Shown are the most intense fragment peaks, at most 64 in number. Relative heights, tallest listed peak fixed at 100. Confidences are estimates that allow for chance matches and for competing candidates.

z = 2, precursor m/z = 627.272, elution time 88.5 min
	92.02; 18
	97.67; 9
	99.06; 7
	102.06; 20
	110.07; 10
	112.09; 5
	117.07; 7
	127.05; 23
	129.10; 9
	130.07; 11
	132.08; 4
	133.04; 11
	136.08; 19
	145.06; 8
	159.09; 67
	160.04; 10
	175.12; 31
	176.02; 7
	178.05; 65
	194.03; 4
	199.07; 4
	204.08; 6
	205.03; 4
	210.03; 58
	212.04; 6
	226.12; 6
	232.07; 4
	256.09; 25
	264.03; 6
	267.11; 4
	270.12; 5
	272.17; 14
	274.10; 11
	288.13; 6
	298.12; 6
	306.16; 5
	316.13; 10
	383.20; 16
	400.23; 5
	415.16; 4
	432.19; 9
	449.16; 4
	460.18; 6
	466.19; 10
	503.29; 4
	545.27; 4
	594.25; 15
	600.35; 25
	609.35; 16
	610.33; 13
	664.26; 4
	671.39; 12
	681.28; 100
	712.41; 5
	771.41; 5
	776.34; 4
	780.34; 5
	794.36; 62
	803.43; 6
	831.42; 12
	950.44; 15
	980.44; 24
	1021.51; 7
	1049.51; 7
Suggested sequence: GSEWLSQC(+57.02)MR 99%
Mods: carbamidomethylation on C8 | Calculated monoisotopic mass: 1252.5329 Da | Intensity explained: 51% | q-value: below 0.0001 | Source protein: SET domain-containing protein (LtaPh_0914400, A0A640K9U0) | Protein positions: 10-19 | Residues whose order the peaks leave open: G1-S2
Peak labels:
	92.02; 18 <n/a>
	97.67; 9 <n/a>
	99.06; 7 <n/a>
	102.06; 20 <immonium E>
	110.07; 10 <n/a>
	112.09; 5 <immonium R-NH3>
	117.07; 7 <a2>
	127.05; 23 <b2-H2O>
	129.10; 9 <n/a>
	130.07; 11 <n/a>
	132.08; 4 <n/a>
	133.04; 11 <immonium C(cam)>
	136.08; 19 <n/a>
	145.06; 8 <b2>
	159.09; 67 <immonium W>
	160.04; 10 <n/a>
	175.12; 31 <y1>
	176.02; 7 <n/a>
	178.05; 65 <n/a>
	194.03; 4 <n/a>
	199.07; 4 <n/a>
	204.08; 6 <n/a>
	205.03; 4 <n/a>
	210.03; 58 <n/a>
	212.04; 6 <n/a>
	226.12; 6 <n/a>
	232.07; 4 <n/a>
	256.09; 25 <b3-H2O>
	264.03; 6 <n/a>
	267.11; 4 <n/a>
	270.12; 5 <n/a>
	272.17; 14 <n/a>
	274.10; 11 <b3>
	288.13; 6 <int. EW-CO>
	298.12; 6 <int. EW-H2O>
	306.16; 5 <y2>
	316.13; 10 <int. EW>
	383.20; 16 <n/a>
	400.23; 5 <n/a>
	415.16; 4 <n/a>
	432.19; 9 <a4>
	449.16; 4 <y3-NH3>
	460.18; 6 <b4>
	466.19; 10 <y3>
	503.29; 4 <n/a>
	545.27; 4 <n/a>
	594.25; 15 <y4>
	600.35; 25 <n/a>
	609.35; 16 <n/a>
	610.33; 13 <n/a>
	664.26; 4 <y5-NH3>
	671.39; 12 <n/a>
	681.28; 100 <y5>
	712.41; 5 <n/a>
	771.41; 5 <n/a>
	776.34; 4 <n/a>
	780.34; 5 <n/a>
	794.36; 62 <y6>
	803.43; 6 <n/a>
	831.42; 12 <n/a>
	950.44; 15 <n/a>
	980.44; 24 <y7>
	1021.51; 7 <n/a>
	1049.51; 7 <n/a>

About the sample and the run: The study covers Leishmania tarentolae and Trypanosoma cruzi cruzi. Peptides were produced with trypsin as the protease. Fragmentation by HCD; spectra measured on Q Exactive.